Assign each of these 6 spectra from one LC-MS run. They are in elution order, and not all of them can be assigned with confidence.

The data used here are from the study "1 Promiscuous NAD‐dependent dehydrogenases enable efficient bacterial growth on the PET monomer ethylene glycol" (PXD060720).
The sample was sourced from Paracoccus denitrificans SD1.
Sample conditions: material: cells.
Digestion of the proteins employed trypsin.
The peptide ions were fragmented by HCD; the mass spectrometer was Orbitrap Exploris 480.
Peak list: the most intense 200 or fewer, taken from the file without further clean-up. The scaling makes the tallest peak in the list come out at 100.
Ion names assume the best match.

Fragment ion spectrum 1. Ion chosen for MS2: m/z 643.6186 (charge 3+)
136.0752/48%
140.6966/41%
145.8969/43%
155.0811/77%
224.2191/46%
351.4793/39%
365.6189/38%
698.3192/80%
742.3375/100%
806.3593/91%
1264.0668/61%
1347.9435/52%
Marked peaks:
136.0752: Y immonium
155.0811: b2
698.3192: y14^2+
806.3593: y16^2+
Proposed peptides:
* GPYESGSGHSSGLGHQESR, low
Measured neutral mass: 1927.834 Da

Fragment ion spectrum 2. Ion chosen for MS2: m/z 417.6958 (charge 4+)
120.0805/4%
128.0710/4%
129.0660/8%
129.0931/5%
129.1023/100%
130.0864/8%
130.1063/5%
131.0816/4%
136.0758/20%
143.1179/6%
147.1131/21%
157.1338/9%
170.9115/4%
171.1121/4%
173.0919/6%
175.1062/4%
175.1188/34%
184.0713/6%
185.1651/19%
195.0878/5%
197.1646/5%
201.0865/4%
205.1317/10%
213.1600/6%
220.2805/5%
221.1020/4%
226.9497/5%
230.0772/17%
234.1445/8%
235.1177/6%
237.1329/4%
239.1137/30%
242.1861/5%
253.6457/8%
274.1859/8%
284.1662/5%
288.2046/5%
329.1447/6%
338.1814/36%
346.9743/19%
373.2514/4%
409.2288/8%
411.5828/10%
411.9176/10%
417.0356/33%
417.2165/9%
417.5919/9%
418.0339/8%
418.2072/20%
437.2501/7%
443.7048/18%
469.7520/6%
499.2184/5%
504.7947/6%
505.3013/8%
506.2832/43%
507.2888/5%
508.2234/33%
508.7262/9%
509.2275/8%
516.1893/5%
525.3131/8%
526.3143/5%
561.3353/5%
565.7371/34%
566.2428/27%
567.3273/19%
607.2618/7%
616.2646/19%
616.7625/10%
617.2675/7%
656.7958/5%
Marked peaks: no assignments
Proposed peptides: not identified
Measured neutral mass: 1666.754 Da

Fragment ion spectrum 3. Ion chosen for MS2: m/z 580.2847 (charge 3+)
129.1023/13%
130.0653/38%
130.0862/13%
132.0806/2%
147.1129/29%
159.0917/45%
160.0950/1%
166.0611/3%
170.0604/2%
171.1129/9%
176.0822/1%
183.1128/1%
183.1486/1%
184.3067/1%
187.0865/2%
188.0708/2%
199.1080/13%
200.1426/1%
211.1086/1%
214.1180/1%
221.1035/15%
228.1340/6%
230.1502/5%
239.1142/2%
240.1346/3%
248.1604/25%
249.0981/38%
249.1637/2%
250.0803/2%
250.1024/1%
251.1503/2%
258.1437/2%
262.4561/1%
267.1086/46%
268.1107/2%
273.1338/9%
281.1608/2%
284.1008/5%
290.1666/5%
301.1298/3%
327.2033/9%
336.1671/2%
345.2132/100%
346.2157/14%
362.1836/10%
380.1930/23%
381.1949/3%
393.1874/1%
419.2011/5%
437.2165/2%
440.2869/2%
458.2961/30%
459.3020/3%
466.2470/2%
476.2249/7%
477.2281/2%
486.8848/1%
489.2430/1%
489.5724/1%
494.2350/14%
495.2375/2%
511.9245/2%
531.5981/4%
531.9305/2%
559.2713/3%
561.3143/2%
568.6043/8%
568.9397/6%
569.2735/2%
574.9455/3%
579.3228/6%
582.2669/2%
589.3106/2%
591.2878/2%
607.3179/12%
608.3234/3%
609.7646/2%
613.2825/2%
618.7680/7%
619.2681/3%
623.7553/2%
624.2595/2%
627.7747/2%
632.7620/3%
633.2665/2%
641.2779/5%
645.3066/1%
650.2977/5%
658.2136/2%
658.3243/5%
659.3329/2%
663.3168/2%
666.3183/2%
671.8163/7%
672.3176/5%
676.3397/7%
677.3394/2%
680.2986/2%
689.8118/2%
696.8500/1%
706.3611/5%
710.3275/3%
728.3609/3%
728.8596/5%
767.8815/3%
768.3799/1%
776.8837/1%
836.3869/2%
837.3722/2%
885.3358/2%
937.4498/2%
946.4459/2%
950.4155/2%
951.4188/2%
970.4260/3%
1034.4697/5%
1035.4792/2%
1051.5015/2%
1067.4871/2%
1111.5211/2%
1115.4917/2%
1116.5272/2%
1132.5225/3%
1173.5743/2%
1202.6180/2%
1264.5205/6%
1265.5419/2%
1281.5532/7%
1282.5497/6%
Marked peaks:
129.1023: y1-H2O
130.0862: y1-NH3
147.1129: y1
230.1502: y2-H2O
248.1604: y2
249.1637: y2 13C
281.1608: y5^2+
327.2033: y3-H2O
345.2132: y3
346.2157: y3 13C
440.2869: y4-H2O
458.2961: y4
459.3020: y4 13C
632.7620: b13-NH3^2+
633.2665: b13-NH3^2+ 13C
641.2779: b13^2+
1264.5205: b13-NH3
1281.5532: b13
1282.5497: b13 13C
Proposed peptides:
* SAEATEAAYAGRCLPTK, very low
Measured neutral mass: 1737.832 Da

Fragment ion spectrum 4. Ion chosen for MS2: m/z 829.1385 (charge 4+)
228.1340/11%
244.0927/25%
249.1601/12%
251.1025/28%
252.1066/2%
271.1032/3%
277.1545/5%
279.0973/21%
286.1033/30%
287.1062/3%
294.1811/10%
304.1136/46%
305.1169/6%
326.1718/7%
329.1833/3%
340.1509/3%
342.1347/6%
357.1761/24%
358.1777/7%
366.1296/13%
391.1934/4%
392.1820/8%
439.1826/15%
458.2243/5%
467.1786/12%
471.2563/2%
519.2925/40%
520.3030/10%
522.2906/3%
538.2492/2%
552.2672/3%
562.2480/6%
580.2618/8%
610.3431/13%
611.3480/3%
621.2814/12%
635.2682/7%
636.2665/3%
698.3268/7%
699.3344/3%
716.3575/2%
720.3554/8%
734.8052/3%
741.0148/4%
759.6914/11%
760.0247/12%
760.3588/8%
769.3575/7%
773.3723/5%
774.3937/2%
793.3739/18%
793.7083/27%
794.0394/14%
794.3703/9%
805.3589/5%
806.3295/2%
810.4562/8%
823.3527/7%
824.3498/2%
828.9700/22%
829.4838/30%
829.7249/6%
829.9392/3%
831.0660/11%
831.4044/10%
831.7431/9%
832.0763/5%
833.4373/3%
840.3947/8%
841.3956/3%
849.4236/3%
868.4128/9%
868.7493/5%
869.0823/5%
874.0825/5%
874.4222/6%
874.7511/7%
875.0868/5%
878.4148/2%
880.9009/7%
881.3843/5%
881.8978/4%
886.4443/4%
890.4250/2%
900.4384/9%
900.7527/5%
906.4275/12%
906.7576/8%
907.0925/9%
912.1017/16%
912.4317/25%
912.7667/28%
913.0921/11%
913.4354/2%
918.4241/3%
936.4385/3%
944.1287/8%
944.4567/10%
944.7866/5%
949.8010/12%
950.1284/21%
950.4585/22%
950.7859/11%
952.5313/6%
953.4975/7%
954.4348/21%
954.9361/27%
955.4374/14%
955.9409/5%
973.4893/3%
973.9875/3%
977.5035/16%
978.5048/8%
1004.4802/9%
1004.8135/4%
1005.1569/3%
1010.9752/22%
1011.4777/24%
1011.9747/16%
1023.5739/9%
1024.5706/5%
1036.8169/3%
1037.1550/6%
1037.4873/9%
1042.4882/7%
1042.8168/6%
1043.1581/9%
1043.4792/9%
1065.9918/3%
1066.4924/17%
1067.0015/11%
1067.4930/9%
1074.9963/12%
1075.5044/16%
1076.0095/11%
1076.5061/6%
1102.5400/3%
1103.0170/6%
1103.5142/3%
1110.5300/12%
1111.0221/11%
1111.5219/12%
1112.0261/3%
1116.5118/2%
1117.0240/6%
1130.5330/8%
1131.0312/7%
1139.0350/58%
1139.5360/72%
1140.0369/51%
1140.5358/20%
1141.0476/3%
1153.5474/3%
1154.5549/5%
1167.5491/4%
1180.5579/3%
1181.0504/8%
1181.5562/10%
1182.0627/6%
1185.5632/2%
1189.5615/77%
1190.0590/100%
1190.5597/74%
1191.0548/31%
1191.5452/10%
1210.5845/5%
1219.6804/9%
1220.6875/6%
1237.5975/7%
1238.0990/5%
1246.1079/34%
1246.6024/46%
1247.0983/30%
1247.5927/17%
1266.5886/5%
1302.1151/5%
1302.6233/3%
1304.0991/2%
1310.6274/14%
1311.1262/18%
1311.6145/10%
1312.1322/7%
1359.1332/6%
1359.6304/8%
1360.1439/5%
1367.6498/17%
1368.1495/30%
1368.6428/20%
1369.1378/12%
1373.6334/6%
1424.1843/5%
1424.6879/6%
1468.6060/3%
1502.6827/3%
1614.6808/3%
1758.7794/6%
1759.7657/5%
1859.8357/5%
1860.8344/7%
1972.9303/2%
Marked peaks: no assignments
Proposed peptides: unidentified
Measured neutral mass: 3312.525 Da

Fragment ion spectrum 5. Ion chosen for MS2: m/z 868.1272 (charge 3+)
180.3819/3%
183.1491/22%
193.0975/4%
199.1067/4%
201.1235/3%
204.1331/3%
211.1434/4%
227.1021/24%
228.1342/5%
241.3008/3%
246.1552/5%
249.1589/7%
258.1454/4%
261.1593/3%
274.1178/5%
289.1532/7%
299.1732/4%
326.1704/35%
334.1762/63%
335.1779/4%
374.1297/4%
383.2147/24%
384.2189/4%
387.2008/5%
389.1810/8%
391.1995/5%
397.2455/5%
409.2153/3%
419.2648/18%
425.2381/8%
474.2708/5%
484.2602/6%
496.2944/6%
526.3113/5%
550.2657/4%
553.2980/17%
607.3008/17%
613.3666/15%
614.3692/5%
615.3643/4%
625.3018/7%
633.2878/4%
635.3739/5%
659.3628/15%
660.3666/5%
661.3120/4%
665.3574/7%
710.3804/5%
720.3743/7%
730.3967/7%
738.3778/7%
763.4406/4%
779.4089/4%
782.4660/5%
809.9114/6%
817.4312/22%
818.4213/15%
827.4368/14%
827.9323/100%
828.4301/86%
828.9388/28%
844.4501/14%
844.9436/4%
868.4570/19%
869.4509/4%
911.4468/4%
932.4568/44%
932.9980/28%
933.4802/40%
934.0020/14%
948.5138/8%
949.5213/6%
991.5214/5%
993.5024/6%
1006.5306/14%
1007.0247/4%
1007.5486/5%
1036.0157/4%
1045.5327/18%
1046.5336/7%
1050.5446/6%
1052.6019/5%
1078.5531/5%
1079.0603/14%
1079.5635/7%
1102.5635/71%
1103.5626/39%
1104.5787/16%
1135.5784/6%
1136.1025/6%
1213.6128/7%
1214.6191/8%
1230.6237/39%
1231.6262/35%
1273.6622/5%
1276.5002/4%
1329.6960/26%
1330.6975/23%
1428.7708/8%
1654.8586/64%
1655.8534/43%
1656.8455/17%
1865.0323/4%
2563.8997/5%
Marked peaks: no assignments
Proposed peptides: no confident match
Measured neutral mass: 2601.360 Da

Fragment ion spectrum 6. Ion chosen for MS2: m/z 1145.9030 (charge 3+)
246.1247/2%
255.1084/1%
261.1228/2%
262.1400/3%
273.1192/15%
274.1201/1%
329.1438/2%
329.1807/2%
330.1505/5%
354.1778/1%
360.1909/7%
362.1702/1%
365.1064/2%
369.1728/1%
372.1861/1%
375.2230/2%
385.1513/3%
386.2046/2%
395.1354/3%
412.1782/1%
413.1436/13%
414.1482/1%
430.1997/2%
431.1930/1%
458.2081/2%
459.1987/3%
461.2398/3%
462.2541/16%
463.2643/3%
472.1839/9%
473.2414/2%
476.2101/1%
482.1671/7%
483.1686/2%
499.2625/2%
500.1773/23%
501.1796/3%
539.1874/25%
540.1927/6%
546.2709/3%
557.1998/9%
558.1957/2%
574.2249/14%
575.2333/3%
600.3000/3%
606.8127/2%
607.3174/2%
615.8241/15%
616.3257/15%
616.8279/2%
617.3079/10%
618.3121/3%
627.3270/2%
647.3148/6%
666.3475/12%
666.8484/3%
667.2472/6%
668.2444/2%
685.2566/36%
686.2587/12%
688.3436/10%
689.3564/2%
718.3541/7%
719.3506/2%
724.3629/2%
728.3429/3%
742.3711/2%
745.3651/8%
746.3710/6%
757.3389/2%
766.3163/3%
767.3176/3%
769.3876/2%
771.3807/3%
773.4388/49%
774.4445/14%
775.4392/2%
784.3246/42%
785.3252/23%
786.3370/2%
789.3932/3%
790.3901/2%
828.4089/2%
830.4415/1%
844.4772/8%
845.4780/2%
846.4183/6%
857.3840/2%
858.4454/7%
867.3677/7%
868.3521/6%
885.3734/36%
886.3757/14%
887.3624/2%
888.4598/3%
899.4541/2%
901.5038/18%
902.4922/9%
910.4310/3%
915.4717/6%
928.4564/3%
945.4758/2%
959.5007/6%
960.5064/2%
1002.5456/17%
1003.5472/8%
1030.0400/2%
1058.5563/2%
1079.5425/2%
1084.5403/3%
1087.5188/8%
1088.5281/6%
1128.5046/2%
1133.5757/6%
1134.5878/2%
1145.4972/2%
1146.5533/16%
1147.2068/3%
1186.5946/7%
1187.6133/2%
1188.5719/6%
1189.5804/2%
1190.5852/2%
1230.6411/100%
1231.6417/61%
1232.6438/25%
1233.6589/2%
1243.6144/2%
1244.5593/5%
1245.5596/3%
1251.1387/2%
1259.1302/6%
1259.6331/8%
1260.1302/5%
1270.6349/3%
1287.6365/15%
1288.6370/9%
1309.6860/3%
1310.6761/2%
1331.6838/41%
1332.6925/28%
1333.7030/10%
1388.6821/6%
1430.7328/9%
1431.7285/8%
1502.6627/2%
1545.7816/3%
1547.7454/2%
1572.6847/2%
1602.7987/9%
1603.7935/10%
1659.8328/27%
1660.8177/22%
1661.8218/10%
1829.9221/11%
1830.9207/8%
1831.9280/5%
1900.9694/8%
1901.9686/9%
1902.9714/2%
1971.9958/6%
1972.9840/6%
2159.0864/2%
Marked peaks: no assignments
Proposed peptides: unassigned
Measured neutral mass: 3434.687 Da